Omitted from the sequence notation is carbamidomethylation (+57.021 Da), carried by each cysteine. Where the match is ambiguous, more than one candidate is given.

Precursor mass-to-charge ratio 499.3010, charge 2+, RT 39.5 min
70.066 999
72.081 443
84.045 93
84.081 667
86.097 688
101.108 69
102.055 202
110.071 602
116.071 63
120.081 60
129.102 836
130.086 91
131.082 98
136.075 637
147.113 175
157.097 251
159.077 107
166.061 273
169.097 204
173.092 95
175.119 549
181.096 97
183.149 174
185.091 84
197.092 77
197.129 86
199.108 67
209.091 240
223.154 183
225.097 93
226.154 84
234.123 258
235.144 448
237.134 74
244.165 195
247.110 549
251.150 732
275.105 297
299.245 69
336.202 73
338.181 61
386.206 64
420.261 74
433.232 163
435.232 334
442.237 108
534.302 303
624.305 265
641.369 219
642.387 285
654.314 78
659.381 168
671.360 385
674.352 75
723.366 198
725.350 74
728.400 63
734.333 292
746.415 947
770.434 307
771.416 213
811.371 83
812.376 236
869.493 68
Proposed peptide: KVVHVPYR
Estimated probability: 99%
Other possibilities: none
Modifications: none
Theoretical neutral mass: 996.5869 Da
Explained intensity: 34%
Cleavages seen: 7 of 7
Protein match: Kinesin-like protein KIF21B (Kif21b, Q9QXL1)
Position in protein: 317-324
Species: Mus musculus
Observed mass: 996.587 Da
Annotated peaks:
  175.119 y1
  338.181 y2
  435.232 y3
  534.302 y4
  671.360 y5
  770.434 y6
  869.493 y7
  101.108 a1
  299.245 a3
  336.202 internal VVH
  70.066 imm. P
  72.081 imm. V
  84.081 imm. K-NH3
  110.071 imm. H
  136.075 imm. Y

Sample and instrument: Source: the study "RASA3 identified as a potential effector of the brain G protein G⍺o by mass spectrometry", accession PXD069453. Sample organism: Mus musculus. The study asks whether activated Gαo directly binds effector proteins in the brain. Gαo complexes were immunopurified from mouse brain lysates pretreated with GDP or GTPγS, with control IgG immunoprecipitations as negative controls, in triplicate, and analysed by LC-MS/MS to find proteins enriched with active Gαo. Conditions of this sample: material: whole brain lysate immunoprecipitate; treatment: control IgG IP; extract: gel plug in-gel tryptic digest. Enzyme used for proteolysis: trypsin. The instrument used was Q Exactive Plus.